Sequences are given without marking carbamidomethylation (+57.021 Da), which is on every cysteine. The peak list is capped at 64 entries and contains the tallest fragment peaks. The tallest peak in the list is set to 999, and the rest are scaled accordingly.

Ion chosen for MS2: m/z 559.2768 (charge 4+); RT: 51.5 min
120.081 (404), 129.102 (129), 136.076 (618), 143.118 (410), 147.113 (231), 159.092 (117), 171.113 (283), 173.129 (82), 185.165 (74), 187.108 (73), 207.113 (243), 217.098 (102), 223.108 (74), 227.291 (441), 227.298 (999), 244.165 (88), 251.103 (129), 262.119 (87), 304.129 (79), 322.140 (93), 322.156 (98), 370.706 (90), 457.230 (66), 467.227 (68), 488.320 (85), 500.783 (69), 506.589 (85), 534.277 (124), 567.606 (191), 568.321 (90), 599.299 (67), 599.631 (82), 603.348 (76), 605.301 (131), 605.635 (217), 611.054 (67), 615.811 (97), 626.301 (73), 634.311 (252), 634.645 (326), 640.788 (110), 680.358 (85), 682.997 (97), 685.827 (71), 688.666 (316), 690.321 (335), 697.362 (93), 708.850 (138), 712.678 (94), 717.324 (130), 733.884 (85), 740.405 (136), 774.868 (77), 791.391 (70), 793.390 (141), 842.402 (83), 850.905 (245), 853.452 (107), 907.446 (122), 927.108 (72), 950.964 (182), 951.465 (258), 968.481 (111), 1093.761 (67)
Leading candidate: VAYSLN[Deamidated]GHEFDFIHDVNKK [confident, 98%]
Mods: deamidation on N6 | Chemical formula: C102H148N26O31 | Calculated monoisotopic mass: 2233.0804 Da | Precursor error: -1.0 ppm | Matched intensity: 49% | Bonds covered: 10 of 18 | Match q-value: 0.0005 | Species: Homo sapiens
Explained peaks:
m/z 147.113: y1
m/z 488.320: y4
m/z 603.348: y5
m/z 740.405: y6
m/z 370.706: y6++
m/z 500.783: y8++
m/z 793.390: y13++
m/z 850.905: y14++
m/z 567.606: y14+++
m/z 907.446: y15++
m/z 605.301: y15+++
m/z 950.964: y16++
m/z 634.311: y16+++
m/z 688.666: y17+++
m/z 171.113: b2
m/z 129.102: y1-H2O
m/z 143.118: a2
m/z 304.129: internal AYS-H2O
m/z 322.140: internal AYS
m/z 120.081: imm(F)
m/z 136.076: imm(Y)
m/z 605.635: y15+++ iso1
m/z 634.645: y16+++ iso1
m/z 951.465: y16++ iso1

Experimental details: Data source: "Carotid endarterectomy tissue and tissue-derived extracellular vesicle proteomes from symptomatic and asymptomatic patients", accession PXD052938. Sample origin: Homo sapiens. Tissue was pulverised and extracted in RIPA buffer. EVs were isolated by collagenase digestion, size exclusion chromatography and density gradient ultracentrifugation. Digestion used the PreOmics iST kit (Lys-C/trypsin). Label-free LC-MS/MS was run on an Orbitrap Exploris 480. Digestion was done with trypsin. MS/MS on Orbitrap Exploris 480, fragmentation by HCD.